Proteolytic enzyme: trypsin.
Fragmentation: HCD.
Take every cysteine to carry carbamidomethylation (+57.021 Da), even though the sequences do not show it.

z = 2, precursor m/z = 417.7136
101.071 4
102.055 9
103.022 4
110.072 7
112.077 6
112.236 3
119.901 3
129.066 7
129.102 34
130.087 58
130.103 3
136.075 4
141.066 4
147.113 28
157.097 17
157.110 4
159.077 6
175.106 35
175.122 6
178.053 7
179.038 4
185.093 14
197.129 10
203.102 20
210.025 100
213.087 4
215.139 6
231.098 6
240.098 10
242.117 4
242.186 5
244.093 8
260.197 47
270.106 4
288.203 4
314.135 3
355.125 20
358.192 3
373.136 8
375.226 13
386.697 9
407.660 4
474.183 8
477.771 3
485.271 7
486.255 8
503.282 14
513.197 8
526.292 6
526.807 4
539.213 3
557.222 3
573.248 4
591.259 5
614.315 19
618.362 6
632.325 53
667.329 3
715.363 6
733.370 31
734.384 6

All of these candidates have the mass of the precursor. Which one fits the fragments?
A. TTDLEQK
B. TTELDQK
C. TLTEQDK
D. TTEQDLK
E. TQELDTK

The answer is TTEQDLK, option D. Count the b and y ions that match: 4 for A, 5 for B, 3 for C, 7 for D and 2 for E.

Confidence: 99%
Peaks accounted for:
y1-NH3	130.09
y5	632.33
y2	260.20
a2	175.11
y1-H2O	129.10
y6	733.37
y1	147.11
internal-EQD-H2O	355.13
b2	203.10
y5-H2O	614.32
b2-H2O	185.09
y4	503.28
y3	375.23
E immonium	102.06
y4-NH3	486.26
internal-EQD	373.14
internal-QD	244.09
internal-TEQD	474.18
y4-H2O	485.27
internal-TE	231.10
y6-H2O	715.36
y2-H2O	242.19
Q immonium	101.07
internal-TE-H2O	213.09
b3-H2O	314.14
b5-H2O	557.22